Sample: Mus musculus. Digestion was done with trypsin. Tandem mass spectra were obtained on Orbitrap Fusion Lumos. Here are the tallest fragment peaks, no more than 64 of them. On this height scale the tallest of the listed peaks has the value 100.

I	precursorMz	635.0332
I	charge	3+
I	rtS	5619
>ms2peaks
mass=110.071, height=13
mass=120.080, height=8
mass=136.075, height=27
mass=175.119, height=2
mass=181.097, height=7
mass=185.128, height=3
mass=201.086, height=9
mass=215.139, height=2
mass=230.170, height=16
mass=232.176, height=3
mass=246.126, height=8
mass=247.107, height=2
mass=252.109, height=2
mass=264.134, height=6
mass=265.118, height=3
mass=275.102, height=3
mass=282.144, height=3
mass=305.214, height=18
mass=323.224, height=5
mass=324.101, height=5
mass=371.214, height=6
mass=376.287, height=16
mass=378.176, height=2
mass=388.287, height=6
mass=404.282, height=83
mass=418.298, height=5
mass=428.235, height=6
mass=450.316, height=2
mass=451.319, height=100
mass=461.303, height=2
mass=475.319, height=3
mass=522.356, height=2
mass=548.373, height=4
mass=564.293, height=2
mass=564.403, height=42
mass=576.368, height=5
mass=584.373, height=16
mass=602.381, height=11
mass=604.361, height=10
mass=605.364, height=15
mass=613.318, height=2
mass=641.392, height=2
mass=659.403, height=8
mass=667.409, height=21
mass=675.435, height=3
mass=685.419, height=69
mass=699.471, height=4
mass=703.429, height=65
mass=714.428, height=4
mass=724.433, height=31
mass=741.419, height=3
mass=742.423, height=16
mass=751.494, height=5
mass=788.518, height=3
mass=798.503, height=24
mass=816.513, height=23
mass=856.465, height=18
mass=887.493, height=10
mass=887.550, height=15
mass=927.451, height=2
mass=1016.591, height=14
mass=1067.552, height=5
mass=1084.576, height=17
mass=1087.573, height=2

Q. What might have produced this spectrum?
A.
  [TMTpro]-VPTTLAEYC[Carbamidomethyl]IK[TMTpro] - 99%

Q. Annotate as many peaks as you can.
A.
mz,ion
136.08,imm(Y)
185.13,internal LA
201.09,internal AE
215.14,internal TL
305.21,cleaved tag
324.10,internal YC[Carbamidomethyl]
376.29,a1
404.28,b1
451.32,y1
564.40,y2
584.37,b3-H2O
602.38,b3
613.32,internal PTTLAE
675.44,a4
685.42,b4-H2O
703.43,b4
724.43,y3
788.52,a5
798.50,b5-H2O
816.51,b5
887.49,y4
887.55,b6
1016.59,b7
1087.57,y6

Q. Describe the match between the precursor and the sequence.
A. m/z calculated: 635.0333. Resulting error: -0.2 ppm.